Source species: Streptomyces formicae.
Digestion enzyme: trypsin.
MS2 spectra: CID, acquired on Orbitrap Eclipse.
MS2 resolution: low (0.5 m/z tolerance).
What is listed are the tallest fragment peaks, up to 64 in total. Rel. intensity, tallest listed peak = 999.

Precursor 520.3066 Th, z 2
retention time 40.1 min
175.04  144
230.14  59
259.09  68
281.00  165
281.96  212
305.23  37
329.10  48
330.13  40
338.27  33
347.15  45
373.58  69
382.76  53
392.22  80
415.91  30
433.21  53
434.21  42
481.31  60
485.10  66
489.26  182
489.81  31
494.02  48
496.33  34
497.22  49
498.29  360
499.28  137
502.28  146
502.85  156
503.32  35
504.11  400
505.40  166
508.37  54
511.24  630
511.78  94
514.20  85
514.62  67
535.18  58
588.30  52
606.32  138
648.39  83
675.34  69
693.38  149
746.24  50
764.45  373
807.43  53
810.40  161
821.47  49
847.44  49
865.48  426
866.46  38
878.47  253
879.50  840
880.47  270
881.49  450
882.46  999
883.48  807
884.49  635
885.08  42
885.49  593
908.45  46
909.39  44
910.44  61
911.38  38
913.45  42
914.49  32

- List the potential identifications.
  [+304.2071]-SLTSATR
Estimated confidence: 99%

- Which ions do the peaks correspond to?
  y(1): 175.04
y(3): 347.15
y(5): 535.18
y(6): 648.39
b(1): 392.22
b(2): 505.40
b(3): 606.32
b(4): 693.38
b(5): 764.45
b(6): 865.48
y(3)-H2O: 329.10
b(3)-H2O: 588.30
b(4)-H2O: 675.34
b(6)-H2O: 847.44
parent-H2O 2+: 511.24
b(6) iso1: 866.46